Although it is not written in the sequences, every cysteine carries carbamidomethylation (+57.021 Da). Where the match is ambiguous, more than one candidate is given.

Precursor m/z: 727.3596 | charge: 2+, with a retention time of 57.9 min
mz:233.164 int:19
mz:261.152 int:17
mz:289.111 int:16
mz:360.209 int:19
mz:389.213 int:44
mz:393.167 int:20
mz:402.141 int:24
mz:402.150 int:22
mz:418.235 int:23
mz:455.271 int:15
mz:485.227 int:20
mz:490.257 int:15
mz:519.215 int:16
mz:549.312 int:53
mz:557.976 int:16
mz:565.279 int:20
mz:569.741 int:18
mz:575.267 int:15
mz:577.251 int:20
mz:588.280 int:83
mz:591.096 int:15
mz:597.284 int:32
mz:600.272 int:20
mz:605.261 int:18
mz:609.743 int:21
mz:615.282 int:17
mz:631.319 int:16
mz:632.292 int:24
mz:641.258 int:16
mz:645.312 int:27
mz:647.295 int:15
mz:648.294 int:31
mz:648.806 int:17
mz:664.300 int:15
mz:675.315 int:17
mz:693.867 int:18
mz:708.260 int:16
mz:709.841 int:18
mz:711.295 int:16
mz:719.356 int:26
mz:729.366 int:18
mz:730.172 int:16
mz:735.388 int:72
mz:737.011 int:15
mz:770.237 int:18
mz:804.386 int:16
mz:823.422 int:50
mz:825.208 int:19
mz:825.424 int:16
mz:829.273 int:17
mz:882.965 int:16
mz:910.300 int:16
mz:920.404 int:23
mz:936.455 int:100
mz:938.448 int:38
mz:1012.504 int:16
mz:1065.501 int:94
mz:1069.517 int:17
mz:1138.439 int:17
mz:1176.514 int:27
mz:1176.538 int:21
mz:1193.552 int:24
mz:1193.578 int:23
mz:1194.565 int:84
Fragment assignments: y4 (549.312), y5 (735.388), y7 (936.455), y8 (1065.501), y9 (1193.578), y9^2 (597.284), b2 (261.152), b3 (389.213), b5 (632.292), y3-NH3 (418.235), y9-NH3 (1176.538), y9-H2O^2 (588.280), y10-NH3^2 (645.312), b5-NH3 (615.282), a2 (233.164)
Peptide: FLQENSWNIFR [very high]
PTMs: none; Formula: C68H96N18O18; Precursor error: -7.1 ppm; Share of listed intensity explained: 39%; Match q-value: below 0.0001

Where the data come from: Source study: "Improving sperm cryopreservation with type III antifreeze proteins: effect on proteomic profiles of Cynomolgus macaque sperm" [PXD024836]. The sample: organism: Macaca fascicularis; material: sperm. Enzyme used for proteolysis: trypsin. Run on timsTOF Pro.